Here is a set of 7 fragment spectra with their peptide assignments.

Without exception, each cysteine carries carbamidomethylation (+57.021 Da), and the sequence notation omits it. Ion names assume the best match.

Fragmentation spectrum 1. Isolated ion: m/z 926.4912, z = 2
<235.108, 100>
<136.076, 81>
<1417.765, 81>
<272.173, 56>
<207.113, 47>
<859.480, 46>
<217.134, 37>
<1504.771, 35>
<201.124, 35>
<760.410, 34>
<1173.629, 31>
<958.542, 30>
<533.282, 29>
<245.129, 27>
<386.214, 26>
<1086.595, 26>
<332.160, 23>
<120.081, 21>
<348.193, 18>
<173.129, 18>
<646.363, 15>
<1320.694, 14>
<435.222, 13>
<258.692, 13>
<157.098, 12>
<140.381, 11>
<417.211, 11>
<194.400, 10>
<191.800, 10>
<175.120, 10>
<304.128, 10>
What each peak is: y1 +R (175.12), y2 +P (272.17), y3 +N (386.21), y4 +F (533.28), y5 +I (646.36), y6 +N (760.41), y7 +V (859.48), y8 +V (958.54), y9 +Q (1086.60), y10 +S (1173.63), y11 +F (1320.69), y12 +P (1417.77), y13 +S (1504.77), b2 +YA (235.11), b3 +I (348.19), b4 +S (435.22), b4-18 (417.21), a2 (207.11), internal IS-28 (173.13), internal IS (201.12), internal PF-28 (217.13), internal PF (245.13), internal SPF (332.16), immonium F (120.08), immonium Y (136.08)
Peptide call: YAISPFSQVVNIFNPR
Estimated probability: 0.99
Modified residues: none
Matched intensity: 93%
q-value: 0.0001
Organism: Cupriavidus necator

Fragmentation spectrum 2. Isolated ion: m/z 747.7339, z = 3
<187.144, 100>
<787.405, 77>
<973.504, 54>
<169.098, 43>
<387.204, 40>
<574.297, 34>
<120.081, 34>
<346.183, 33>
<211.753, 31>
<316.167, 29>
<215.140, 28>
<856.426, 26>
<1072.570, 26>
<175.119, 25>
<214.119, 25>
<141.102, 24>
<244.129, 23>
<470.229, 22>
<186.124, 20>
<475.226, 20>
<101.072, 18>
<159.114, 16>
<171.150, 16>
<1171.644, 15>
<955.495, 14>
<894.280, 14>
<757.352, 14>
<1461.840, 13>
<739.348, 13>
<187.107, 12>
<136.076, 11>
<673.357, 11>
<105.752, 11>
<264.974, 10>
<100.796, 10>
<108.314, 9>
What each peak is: y1 +R (175.12), y3 +GN (346.18), y4 +E (475.23), y5 +V (574.30), y6 +V (673.36), y7 +N (787.41), y9 +SV (973.50), y10 +V (1072.57), y11 +V (1171.64), b2 +TI (215.14), y9-18 (955.50), a2 (187.14), internal PA-28 (141.10), internal VS-28 (159.11), internal PA (169.10), internal VN-28 (186.12), internal VS (187.11), internal VN (214.12), internal PAF (316.17), internal PAFA (387.20), immonium F (120.08)
Peptide call: TIPAFAPGDTVVVSVNVVEGNR
Estimated probability: 0.90
Modified residues: none
Matched intensity: 74%
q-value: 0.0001
Organism: Cupriavidus necator

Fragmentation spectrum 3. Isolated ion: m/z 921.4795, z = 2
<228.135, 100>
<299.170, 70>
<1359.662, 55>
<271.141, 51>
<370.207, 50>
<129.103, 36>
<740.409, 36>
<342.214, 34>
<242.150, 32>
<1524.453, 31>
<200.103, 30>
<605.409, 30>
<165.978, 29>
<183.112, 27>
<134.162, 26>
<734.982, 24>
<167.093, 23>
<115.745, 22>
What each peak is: y7 (740.41), y13 (1359.66), b3 +GAV (228.14), b4 +A (299.17), b5 +A (370.21), y1-18 (129.10), a5 (342.21), internal AVA (242.15)
Peptide call: GAVAALGINYGDLGHQTGK
Estimated probability: 0.90
Modified residues: none
Matched intensity: 59%
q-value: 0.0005
Organism: Cupriavidus necator

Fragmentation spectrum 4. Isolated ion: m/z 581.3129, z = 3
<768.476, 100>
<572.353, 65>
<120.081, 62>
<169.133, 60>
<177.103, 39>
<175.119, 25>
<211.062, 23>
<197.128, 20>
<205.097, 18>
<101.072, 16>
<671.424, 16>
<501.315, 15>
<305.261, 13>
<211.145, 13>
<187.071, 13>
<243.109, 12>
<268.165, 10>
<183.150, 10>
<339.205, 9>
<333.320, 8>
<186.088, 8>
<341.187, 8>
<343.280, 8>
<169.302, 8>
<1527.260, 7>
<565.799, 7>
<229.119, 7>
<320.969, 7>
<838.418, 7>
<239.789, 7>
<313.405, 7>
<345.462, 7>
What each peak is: y1 +R (175.12), y5 (501.32), y6 +A (572.35), y7 +V (671.42), y8 +P (768.48), b2 +GF (205.10), a2 (177.10), internal VP-28 (169.13), internal GQ (186.09), internal DA (187.07), internal VP (197.13), internal LD (229.12), internal GGQ (243.11), internal PVA (268.17), internal PVAA (339.21), immonium Q (101.07), immonium F (120.08)
Peptide call: GFLDAEGGQVPVAALAAR
Estimated probability: 0.90
Modified residues: none
Matched intensity: 78%
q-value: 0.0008

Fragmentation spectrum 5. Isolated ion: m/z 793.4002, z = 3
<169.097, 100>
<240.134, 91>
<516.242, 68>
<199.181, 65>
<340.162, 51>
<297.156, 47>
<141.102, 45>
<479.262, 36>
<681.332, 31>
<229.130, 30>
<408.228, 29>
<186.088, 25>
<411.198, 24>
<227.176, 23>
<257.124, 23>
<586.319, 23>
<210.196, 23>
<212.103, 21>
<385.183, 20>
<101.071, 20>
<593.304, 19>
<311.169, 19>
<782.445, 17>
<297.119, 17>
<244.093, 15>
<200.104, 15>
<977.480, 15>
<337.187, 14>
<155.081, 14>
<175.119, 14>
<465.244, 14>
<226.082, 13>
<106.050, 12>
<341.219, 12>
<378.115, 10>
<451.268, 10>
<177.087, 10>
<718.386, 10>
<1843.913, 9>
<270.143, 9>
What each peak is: y1 +S (106.05), y2 +A (177.09), y6 (516.24), b3 +GGA (186.09), b4 +A (257.12), b5 +Q (385.18), b8 +PAQ (681.33), b11 +PAQ (977.48), a4 (229.13), immonium Q (101.07)
Peptide call: GGAAQPAQPAQPAPAAPAAPAAPGGQAS
Estimated probability: 0.90
Modified residues: none
Matched intensity: 24%
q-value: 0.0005
Organism: Cupriavidus necator

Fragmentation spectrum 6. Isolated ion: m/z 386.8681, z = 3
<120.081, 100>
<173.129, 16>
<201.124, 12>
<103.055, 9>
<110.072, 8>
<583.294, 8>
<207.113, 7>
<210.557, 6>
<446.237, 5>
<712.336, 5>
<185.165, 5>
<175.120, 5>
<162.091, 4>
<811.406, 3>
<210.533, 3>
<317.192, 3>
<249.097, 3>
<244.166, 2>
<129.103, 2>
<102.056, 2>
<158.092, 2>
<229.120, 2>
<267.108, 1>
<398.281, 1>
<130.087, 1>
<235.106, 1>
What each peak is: y1 +R (175.12), y3 +AA (317.19), y4 +E (446.24), y5 +H (583.29), y6 +E (712.34), y7 +V (811.41), b2 +FS (235.11), y1-17 (158.09), a2 (207.11), internal SL-28 (173.13), internal SL (201.12), internal VE (229.12), internal EH-18 (249.10), internal EH (267.11), immonium E (102.06), immonium H (110.07), immonium F (120.08)
Peptide call: FSLVEHEAAR
Estimated probability: 0.99
Modified residues: none
Matched intensity: 84%
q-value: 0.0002
Organism: Cupriavidus necator

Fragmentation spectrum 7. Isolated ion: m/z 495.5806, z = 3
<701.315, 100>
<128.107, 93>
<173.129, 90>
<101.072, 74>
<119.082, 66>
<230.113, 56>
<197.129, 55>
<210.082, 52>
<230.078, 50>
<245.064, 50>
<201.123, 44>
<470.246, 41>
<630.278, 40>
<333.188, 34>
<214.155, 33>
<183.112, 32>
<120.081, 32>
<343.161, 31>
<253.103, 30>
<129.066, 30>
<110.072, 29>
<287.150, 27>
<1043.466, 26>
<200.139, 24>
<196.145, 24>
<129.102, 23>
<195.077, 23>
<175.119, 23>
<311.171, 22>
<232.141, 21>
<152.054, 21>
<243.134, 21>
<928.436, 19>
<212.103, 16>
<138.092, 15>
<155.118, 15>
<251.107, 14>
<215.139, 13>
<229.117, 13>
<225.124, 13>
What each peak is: y1 +R (175.12), y2 +G (232.14), y3 +T (333.19), y4 +H (470.25), y5 +C (630.28), y6 +A (701.32), y8 +NI (928.44), y9 +D (1043.47), b2 +VT (201.12), b2-18 (183.11), b3-18 (311.17), a2 (173.13), internal IDN (343.16), immonium Q (101.07), immonium H (110.07)
Peptide call: VTQIDNIACHTGR
Estimated probability: 0.99
Modified residues: only the fixed ones
Matched intensity: 44%
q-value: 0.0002
Organism: Cupriavidus necator

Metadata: Organism(s): Cupriavidus necator H16. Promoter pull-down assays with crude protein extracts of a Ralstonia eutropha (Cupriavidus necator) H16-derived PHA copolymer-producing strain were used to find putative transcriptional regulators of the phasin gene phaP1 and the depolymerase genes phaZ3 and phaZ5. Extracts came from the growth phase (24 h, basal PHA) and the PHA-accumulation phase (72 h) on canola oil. Biotinylated promoter DNA on streptavidin magnetic beads pulled down proteins from French-press lysates. Eluates were separated by SDS-PAGE, then in-gel reduced, alkylated and trypsin-digested, and desalted on C18 StageTips. Analysis used a 50 cm C18 nanoLC column on a Q Exactive HF, DDA top10 HCD. Protease: trypsin. For these measurements the instrument was Q Exactive HF. Fragment m/z values are singly charged equivalents where a charge could be assigned, and as recorded otherwise.